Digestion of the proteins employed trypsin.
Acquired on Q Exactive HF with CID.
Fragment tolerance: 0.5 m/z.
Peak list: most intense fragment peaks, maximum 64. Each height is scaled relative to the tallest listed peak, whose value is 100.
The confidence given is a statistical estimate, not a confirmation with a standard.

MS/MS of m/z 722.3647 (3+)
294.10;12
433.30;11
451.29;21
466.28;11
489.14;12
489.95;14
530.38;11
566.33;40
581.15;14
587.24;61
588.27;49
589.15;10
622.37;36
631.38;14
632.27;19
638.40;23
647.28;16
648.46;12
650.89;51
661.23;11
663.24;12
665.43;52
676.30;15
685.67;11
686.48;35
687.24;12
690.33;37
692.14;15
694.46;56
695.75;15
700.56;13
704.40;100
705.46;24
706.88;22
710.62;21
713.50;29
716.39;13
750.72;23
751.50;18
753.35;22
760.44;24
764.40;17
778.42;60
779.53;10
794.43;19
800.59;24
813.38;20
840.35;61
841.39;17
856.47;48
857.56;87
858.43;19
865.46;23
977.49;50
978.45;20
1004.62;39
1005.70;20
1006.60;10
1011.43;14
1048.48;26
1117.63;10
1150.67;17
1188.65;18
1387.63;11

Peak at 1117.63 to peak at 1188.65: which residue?
Spacing 71.02 -> alanine (A), residue mass 71.04.

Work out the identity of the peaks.
638.40  y5
753.35  y6 +D
840.35  y7 +S
977.49  y8 +H
489.14  y8^2
1048.48  y9 +A
1387.63  y12 +PEL
694.46  y12^2
794.43  y14^2 +SI
665.43  b4
778.42  b5 +I
1004.62  b7 +PE
1117.63  b8 +L
1188.65  b9 +A
663.24  b10^2 +H
706.88  b11^2 +S
764.40  b12^2 +D
647.28  b4-18
760.44  b5-18
857.56  b6-18 or y16-18^2
716.39  precursor-18^3
779.53  b5+i
841.39  y7+i
978.45  y8+i
1005.70  b7+i

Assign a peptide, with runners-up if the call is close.
(+304.21)-EGSSIPELAHSDAYQTR 99%

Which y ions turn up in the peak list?
y5, y6, y7, y8, y9, y12 and y14.

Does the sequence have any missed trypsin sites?
None were missed.